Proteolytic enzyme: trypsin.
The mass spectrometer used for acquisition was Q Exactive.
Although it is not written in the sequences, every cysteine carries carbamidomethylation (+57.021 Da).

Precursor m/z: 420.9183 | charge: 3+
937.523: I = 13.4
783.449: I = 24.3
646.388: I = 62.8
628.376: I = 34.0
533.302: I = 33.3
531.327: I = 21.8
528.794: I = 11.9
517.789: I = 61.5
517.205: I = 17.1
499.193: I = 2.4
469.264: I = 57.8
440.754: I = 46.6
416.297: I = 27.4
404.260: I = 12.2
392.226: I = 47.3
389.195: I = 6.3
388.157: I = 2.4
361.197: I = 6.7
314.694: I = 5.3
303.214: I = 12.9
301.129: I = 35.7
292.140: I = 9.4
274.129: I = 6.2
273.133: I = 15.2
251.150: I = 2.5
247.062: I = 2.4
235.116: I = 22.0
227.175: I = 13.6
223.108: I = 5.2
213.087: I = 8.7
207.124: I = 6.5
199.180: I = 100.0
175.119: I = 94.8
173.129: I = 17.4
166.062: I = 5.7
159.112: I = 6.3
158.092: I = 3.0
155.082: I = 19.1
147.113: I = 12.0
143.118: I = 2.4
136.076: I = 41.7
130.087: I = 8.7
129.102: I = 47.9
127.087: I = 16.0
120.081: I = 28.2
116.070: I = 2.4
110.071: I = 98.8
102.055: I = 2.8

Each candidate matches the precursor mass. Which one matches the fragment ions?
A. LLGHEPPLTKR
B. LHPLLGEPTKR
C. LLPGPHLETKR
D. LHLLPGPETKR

LLPGPHLETKR, listed as C. Counting the matched b and y ions gives 5 for A, 4 for B, 12 for C and 5 for D.

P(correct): 99%
Fragment assignments:
m/z 102.055: E immonium
m/z 110.071: H immonium
m/z 127.087: internal PG-CO
m/z 155.082: internal PG
m/z 158.092: y1-NH3
m/z 175.119: y1
m/z 199.180: a2
m/z 207.124: internal PH-CO
m/z 227.175: b2
m/z 235.116: internal PH
m/z 251.150: internal HL
m/z 292.140: internal GPH
m/z 303.214: y2
m/z 314.694: y5-H2O^2
m/z 389.195: internal PGPH
m/z 392.226: y6^2
m/z 404.260: y3
m/z 440.754: y7^2
m/z 469.264: y8^2
m/z 517.789: y9^2
m/z 533.302: y4
m/z 628.376: y5-H2O
m/z 646.388: y5
m/z 783.449: y6
m/z 937.523: y8